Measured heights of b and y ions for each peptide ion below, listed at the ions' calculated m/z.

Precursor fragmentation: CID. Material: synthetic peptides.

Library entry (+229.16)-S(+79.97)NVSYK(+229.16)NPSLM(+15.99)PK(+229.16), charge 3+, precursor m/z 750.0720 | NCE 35
310.686 : 2 [y3^2]
367.228 : 2 [y4^2]
376.276 : 21 [y1]
397.169 : 9 [b1]
459.270 : 8 [y6^2]
473.328 : 61 [y2]
511.211 : 2 [b2]
609.320 : 32 [b6^2]
610.280 : 16 [b3]
620.364 : 15 [y3]
666.342 : 100 [b7^2]
694.920 : 8 [y8^2]
697.312 : 11 [b4]
714.868 : 17 [b8^2]
733.448 : 17 [y4]
758.384 : 6 [b9^2]
776.452 : 8 [y9^2]
814.926 : 11 [b10^2]
820.480 : 30 [y5]
860.375 : 2 [b5]
869.502 : 6 [y11^2]
888.444 : 45 [b11^2]
917.533 : 47 [y6]
926.524 : 40 [y12^2]
936.970 : 2 [b12^2]
1031.576 : 9 [y7]
1331.676 : 5 [b7]

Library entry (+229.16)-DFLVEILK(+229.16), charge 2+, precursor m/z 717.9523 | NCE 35
345.197 : 45 [b1]
376.276 : 60 [y1]
489.360 : 68 [y2]
492.266 : 51 [b2]
602.444 : 67 [y3]
605.350 : 93 [b3]
731.486 : 75 [y4]
830.555 : 80 [y5]
833.461 : 100 [b5]
943.639 : 40 [y6]
946.545 : 70 [b6]
1059.629 : 44 [b7]
1090.707 : 47 [y7]

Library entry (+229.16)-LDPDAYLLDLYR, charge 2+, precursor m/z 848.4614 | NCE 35
343.254 : 6 [b1]
451.266 : 20 [y3]
458.281 : 58 [b2]
566.293 : 2 [y4]
670.361 : 25 [b4]
679.377 : 2 [y5]
741.398 : 8 [b5]
792.461 : 3 [y6]
904.461 : 10 [b6]
955.525 : 4 [y7]
1017.545 : 6 [b7]
1026.562 : 43 [y8]
1130.630 : 4 [b8]
1141.589 : 2 [y9]
1238.642 : 100 [y10]
1245.656 : 27 [b9]
1353.668 : 9 [y11]
1358.740 : 3 [b10]
1521.804 : 3 [b11]